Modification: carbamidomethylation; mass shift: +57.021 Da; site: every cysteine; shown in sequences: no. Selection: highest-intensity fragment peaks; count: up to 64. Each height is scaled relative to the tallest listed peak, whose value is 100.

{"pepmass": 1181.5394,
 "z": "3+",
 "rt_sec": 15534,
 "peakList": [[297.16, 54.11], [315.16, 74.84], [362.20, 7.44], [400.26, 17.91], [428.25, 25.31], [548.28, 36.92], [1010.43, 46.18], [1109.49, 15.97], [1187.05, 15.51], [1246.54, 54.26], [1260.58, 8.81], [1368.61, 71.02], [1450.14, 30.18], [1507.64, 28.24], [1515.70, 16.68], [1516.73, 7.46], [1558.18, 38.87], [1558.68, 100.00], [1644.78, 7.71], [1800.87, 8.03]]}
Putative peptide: VTNLTDYGCFAELEEGVEGLVHVSEMDWTNK
How sure: high
Not ruled out: none close
Mods: only the fixed ones
Monoisotopic mass: 3541.6018 Da
Mass error: -1.5 ppm
Intensity explained: 95%
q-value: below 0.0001
Source protein: 30S ribosomal protein S1 (rpsA, Q88M03)
Observed mass: 3541.596 Da
Residues whose order the peaks leave open: V1-N3, G8-E15, G16-V17, G19-V21, S24-D27, T29-K31
Annotated peaks: [(297.16, "b3-18"), (315.16, "b3"), (362.20, "y3"), (400.26, "a4"), (428.25, "b4"), (548.28, "y4"), (1010.43, "y8"), (1109.49, "y9"), (1246.54, "y10"), (1368.61, "y24^2"), (1450.14, "y25^2"), (1507.64, "y26^2"), (1515.70, "y13"), (1558.18, "y27^2"), (1558.68, "y27^2 isotope"), (1644.78, "y14"), (1800.87, "y16")]

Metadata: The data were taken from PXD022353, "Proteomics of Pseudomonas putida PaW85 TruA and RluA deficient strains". The analysed material came from Pseudomonas putida KT2440. Proteins were subjected to digestion with trypsin. Spectra were acquired on LTQ Orbitrap XL.